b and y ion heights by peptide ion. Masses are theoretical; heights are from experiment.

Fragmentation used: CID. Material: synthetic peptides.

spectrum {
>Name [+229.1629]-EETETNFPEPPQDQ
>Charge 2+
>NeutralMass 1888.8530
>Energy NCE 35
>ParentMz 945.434
# m/z;intensité;attribution
1403.653;1.0;b10
1306.600;77.0;b9
1177.557;1.0;b8
1172.522;3.0;y10
1080.505;64.0;b7
1071.474;3.0;y9
957.431;11.0;y8
933.436;11.0;b6
819.393;4.0;b5
810.363;56.0;y7
718.346;6.0;b4
713.310;1.0;y6
589.303;1.0;b3
584.267;100.0;y5
488.255;2.0;b2
487.215;3.0;y4
}

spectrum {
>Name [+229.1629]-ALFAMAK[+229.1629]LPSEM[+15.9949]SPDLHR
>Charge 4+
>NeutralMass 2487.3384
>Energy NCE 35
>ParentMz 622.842
# m/z;intensité;attribution
1184.536;10.0;y10
1089.091;10.0;b16++
1087.484;11.0;y9
1032.549;2.0;b15++
1000.452;2.0;y8
928.982;3.0;y14++
926.509;9.0;b13++
882.993;7.0;b12++
871.409;10.0;y7
863.461;9.0;y13++
834.474;3.0;b6
827.943;10.0;y12++
809.476;23.0;b11++
772.083;16.0;b17+++
763.437;12.0;b5
744.954;12.0;b10++
730.053;2.0;y17+++
724.374;16.0;y6
701.438;3.0;b9++
692.359;3.0;y16+++
652.912;100.0;b8++
649.314;6.0;y11++
643.336;4.0;y15+++
637.342;26.0;y5
632.397;19.0;b4
596.370;87.0;b7++
592.772;29.0;y10++
575.977;5.0;y13+++
561.360;13.0;b3
552.298;6.0;y12+++
544.245;2.0;y9++
540.289;7.0;y4
500.729;4.0;y8++
436.208;7.0;y7++
433.212;3.0;y11+++
425.262;8.0;y3
414.291;4.0;b2
362.690;4.0;y6++
319.174;8.0;y5++
312.178;2.0;y2
301.207;3.0;b1
213.135;2.0;y3++
}

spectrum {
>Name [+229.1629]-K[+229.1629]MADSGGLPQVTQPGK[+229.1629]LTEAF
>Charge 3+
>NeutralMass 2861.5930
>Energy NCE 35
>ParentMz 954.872
# m/z;intensité;attribution
1959.075;2.0;y17
1771.978;3.0;b13
1644.916;8.0;y13
1643.919;2.0;b12
1547.863;1.0;y12
1542.871;3.0;b11
1443.803;3.0;b10
1419.804;5.0;y11
1320.736;23.0;y10
1249.224;1.0;b18++
1219.688;38.0;y9
1218.692;66.0;b8
1198.701;4.0;b17++
1142.159;4.0;b16++
1105.608;6.0;b7
1091.630;100.0;y8
1073.073;3.0;y19++
1048.586;2.0;b6
994.577;5.0;y7
991.565;2.0;b5
937.556;2.0;y6
935.019;2.0;b14++
904.533;9.0;b4
886.492;79.0;b13++
879.504;2.0;y14++
822.962;53.0;y13++
789.506;1.0;b3
771.939;51.0;b11++
722.405;42.0;b10++
718.469;1.0;b2
660.872;1.0;y10++
658.376;5.0;b9++
610.348;12.0;y9++
609.849;31.0;b8++
587.428;2.0;b1
553.307;16.0;b7++
546.319;12.0;y8++
524.797;3.0;b6++
452.770;18.0;b4++
}

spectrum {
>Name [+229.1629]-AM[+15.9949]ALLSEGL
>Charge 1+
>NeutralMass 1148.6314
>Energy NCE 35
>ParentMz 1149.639
# m/z;intensité;attribution
1018.544;47.0;b8
961.523;100.0;b7
849.439;2.0;y8
832.480;36.0;b6
745.448;75.0;b5
632.364;46.0;b4
631.366;3.0;y6
519.280;16.0;b3
518.282;1.0;y5
448.243;7.0;b2
}

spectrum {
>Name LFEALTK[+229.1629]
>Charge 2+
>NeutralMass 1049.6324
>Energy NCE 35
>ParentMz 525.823
# m/z;intensité;attribution
790.487;14.0;y5
675.371;27.0;b6
661.445;17.0;y4
590.407;25.0;y3
574.324;51.0;b5
477.323;100.0;y2
469.281;4.0;y6++
461.239;31.0;b4
395.747;7.0;y5++
390.202;13.0;b3
376.276;59.0;y1
261.160;12.0;b2
}

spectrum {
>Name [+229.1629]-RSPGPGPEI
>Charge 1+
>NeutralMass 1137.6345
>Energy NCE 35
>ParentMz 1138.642
# m/z;intensité;attribution
1007.547;100.0;b8
878.505;5.0;b7
781.452;11.0;b6
753.378;25.0;y8
724.430;2.0;b5
666.346;33.0;y7
627.378;13.0;b4
570.356;12.0;b3
569.293;9.0;y6
512.271;12.0;y5
473.303;11.0;b2
386.271;15.0;b1
358.197;2.0;y3
}

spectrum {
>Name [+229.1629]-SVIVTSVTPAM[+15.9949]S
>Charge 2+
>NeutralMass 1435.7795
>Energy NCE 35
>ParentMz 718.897
# m/z;intensité;attribution
1184.709;3.3;b10
1021.523;1.1;y10
1016.619;100.0;b8
915.571;39.1;b7
908.439;3.3;y9
816.503;3.3;b6
809.371;5.4;y8
729.471;6.5;b5
708.323;3.3;y7
628.423;12.0;b4
621.291;4.3;y6
529.355;3.3;b3
522.223;35.9;y5
421.175;53.3;y4
416.271;1.1;b2
324.122;1.1;y3
317.202;3.3;b1
253.085;4.3;y2
}

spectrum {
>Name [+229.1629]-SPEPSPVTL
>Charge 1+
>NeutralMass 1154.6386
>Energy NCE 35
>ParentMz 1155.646
# m/z;intensité;attribution
1024.551;58.0;b8
923.504;76.0;b7
839.451;100.0;y8
824.435;3.0;b6
742.398;1.0;y7
727.382;62.0;b5
640.350;4.0;b4
613.356;56.0;y6
543.298;88.0;b3
516.303;2.0;y5
429.271;15.0;y4
414.255;1.0;b2
}

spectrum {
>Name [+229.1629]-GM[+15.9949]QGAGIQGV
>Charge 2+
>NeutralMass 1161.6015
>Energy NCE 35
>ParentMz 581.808
# m/z;intensité;attribution
988.508;8.2;b8
860.450;100.0;b7
747.366;42.9;b6
729.389;4.1;y8
690.344;40.8;b5
619.307;6.1;b4
601.330;10.2;y7
562.286;10.2;b3
544.309;4.1;y6
473.272;22.4;y5
434.227;10.2;b2
416.250;40.8;y4
303.166;40.8;y3
}

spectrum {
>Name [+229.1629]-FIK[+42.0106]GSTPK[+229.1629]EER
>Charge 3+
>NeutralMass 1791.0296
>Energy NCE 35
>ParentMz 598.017
# m/z;intensité;attribution
1132.616;3.0;y8
1075.594;1.0;y7
905.529;5.0;b6
887.515;6.0;y5
809.466;54.0;b10++
804.482;5.0;b5
744.945;100.0;b9++
717.450;9.0;b4
708.406;21.0;y10++
680.424;11.0;b8++
660.428;9.0;b3
651.864;11.0;y9++
566.812;7.0;y8++
538.301;2.0;y7++
494.785;2.0;y6++
490.323;8.0;b2
444.261;11.0;y5++
433.204;2.0;y3
377.239;10.0;b1
359.228;2.0;b4++
330.718;2.0;b3++
304.162;30.0;y2
175.119;4.0;y1
}

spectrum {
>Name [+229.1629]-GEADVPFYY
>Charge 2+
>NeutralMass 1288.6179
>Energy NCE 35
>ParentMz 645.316
# m/z;intensité;attribution
1108.551;7.2;b8
945.488;37.4;b7
701.367;100.0;b5
602.298;2.4;b4
589.266;72.3;y4
345.145;9.6;y2
}

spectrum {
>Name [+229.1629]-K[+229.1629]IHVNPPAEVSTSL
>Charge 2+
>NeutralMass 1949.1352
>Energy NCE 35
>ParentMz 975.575
# m/z;intensité;attribution
1444.868;2.0;b9
1363.722;2.0;y13
1315.825;2.0;b8
1250.638;5.0;y12
1147.735;5.0;b6
1113.579;1.0;y11
1050.682;100.0;b5
1014.510;6.0;y10
936.639;27.0;b4
910.028;12.0;b13++
900.467;85.0;y9
866.512;5.0;b12++
837.571;15.0;b3
815.988;10.0;b11++
803.415;4.0;y8
772.472;32.0;b10++
722.937;34.0;b9++
700.512;9.0;b2
682.364;2.0;y13++
658.416;6.0;b8++
622.898;1.0;b7++
587.428;11.0;b1
}

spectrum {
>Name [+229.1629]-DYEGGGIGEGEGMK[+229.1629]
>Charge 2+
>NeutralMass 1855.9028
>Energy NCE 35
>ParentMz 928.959
# m/z;intensité;attribution
1512.720;37.0;y13
1481.642;18.0;b13
1350.601;19.0;b12
1349.657;18.0;y12
1293.580;50.0;b11
1220.614;79.0;y11
1164.537;22.0;b10
1163.593;21.0;y10
1107.516;80.0;b9
1106.571;21.0;y9
1049.550;16.0;y8
978.473;18.0;b8
936.466;41.0;y7
921.452;9.0;b7
879.444;18.0;y6
808.367;62.0;b6
756.864;7.0;y13++
751.346;43.0;b5
750.402;100.0;y5
694.325;20.0;b4
693.380;12.0;y4
675.332;5.0;y12++
637.303;61.0;b3
610.811;4.0;y11++
582.300;1.0;y10++
564.338;70.0;y3
553.789;1.0;y9++
508.260;22.0;b2
507.316;7.0;y2
376.276;35.0;y1
345.197;41.0;b1
}

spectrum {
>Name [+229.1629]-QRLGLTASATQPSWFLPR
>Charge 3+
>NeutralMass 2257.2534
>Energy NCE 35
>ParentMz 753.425
# m/z;intensité;attribution
1360.701;1.0;y12
1356.780;6.0;b11
1289.664;3.0;y11
1228.721;4.0;b10
1202.632;4.0;y10
1131.595;12.0;y9
1127.673;7.0;b9
1056.636;4.0;b8
1042.578;10.0;b17++
1030.547;13.0;y8
994.052;16.0;b16++
969.604;5.0;b7
951.023;4.0;y17++
937.510;16.0;b15++
902.488;100.0;y7
898.567;3.0;b6
872.973;4.0;y16++
863.976;11.0;b14++
816.431;2.0;y15++
805.436;13.0;y6
797.519;5.0;b5
787.920;5.0;y14++
770.936;5.0;b13++
731.378;10.0;y13++
727.420;12.0;b12++
718.404;19.0;y5
684.435;3.0;b4
680.854;9.0;y12++
678.893;99.0;b11++
645.336;4.0;y11++
627.414;2.0;b3
614.864;24.0;b10++
601.819;7.0;y10++
566.301;1.0;y9++
564.340;24.0;b9++
532.324;10.0;y4
528.822;18.0;b8++
515.777;4.0;y8++
514.330;6.0;b2
485.306;6.0;b7++
451.748;9.0;y7++
449.787;5.0;b6++
399.263;1.0;b5++
385.256;5.0;y3
358.229;1.0;b1
342.721;3.0;b4++
272.172;4.0;y2
}